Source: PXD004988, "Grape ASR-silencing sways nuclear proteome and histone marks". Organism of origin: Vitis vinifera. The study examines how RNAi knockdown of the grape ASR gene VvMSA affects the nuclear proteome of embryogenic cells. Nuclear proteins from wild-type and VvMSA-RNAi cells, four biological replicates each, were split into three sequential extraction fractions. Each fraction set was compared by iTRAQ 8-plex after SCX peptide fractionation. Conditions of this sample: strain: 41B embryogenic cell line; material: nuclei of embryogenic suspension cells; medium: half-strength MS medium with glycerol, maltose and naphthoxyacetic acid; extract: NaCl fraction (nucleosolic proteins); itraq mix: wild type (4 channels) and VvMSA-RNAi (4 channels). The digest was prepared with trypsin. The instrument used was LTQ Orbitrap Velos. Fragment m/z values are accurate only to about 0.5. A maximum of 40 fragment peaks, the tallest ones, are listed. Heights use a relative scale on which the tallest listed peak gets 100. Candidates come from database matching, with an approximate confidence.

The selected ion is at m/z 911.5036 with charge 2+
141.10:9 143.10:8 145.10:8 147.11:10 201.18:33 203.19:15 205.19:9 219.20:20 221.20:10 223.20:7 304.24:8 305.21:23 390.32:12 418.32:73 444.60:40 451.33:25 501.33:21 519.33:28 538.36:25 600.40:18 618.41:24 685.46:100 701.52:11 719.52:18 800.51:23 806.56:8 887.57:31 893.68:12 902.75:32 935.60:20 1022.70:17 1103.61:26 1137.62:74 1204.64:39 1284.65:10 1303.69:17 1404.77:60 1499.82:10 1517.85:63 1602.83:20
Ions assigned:
y(3): 685.46
b(8): 1137.62
b(1): 418.32
y(10): 1404.77
y(5)++: 444.60
y(8): 1204.64
precursor-H2O++: 902.75
y(5): 887.57
b(2): 519.33
y(7): 1103.61
y(2): 538.36
y(1): 451.33
b(3): 618.41
y(4): 800.51
b(2)-H2O: 501.33
b(6): 935.60
b(4): 719.52
b(3)-H2O: 600.40
b(7): 1022.70
y(9): 1303.69
a(1): 390.32
b(4)-H2O: 701.52
b(9): 1284.65
b(5): 806.56
Rank 1: (itraq8)-ITVTSESN(deam)FSK(itraq8)
P(correct): 0.99
Intensity explained: 74%; Backbone bonds with an ion: 10 of 10; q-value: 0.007; Stretches of unproven order: none